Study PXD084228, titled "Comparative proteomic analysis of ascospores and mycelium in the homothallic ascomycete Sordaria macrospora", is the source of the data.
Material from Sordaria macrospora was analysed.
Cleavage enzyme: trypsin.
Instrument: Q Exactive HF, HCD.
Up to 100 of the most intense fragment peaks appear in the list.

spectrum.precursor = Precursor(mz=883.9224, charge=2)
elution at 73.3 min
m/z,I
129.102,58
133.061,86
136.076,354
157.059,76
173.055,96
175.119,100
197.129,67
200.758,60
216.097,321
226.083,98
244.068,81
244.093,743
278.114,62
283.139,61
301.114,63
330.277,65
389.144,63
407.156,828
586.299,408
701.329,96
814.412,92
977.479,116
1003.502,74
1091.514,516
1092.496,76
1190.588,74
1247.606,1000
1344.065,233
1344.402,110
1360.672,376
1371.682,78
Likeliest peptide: NEYIGVNYIDTYFR
Chance of being right: 99%
PTMs: none | Monoisotopic mass: 1765.8312 Da | Intensity explained: 80% | Cleavages seen: 10 of 13 | Species: Sordaria macrospora
Peaks accounted for:
mz,ion
175.119,y1
586.299,y4
701.329,y5
814.412,y6
977.479,y7
1091.514,y8
1190.588,y9
1247.606,y10
1360.672,y11
244.093,b2
407.156,b3
226.083,b2-18
389.144,b3-18
216.097,a2
278.114,int NY
136.076,imm Y